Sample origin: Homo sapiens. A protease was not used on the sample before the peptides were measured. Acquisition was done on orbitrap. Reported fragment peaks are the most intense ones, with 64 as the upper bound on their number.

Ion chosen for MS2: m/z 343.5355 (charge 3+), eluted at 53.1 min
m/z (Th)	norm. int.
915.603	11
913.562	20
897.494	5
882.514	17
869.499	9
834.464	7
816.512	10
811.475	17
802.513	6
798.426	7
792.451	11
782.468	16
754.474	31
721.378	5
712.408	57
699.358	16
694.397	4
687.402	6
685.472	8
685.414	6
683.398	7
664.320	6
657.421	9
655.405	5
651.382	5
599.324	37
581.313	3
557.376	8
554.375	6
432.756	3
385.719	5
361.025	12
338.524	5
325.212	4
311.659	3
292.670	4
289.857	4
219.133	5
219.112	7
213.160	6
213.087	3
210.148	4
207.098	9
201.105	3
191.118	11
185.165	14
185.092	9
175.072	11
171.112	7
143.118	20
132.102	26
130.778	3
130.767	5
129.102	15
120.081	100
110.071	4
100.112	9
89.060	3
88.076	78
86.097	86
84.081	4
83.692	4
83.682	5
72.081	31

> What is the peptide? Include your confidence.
{"DPMKARVVL": "99%"}

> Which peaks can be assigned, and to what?
132.102 (y1+ +L), 557.376 (y5+), 685.472 (y6+ +K), 816.512 (y7+ +M), 913.562 (y8+ +P), 213.087 (b2+ +DP), 699.358 (b6+), 798.426 (b7+ +V), 897.494 (b8+ +V), 213.160 (y2-H2O+), 185.092 (a2+), 869.499 (a8+), 683.398 (internal PMKARV), 72.081 (immonium V), 84.081 (immonium K-NH3), 86.097 (immonium L/I)
Probable co-eluting peptide: FAVISRHSL (3+), giving 219.112 (b2+), 219.133 (y2+), 599.324 (y5+), 712.408 (y6+), 811.475 (y7+), 882.514 (y8+)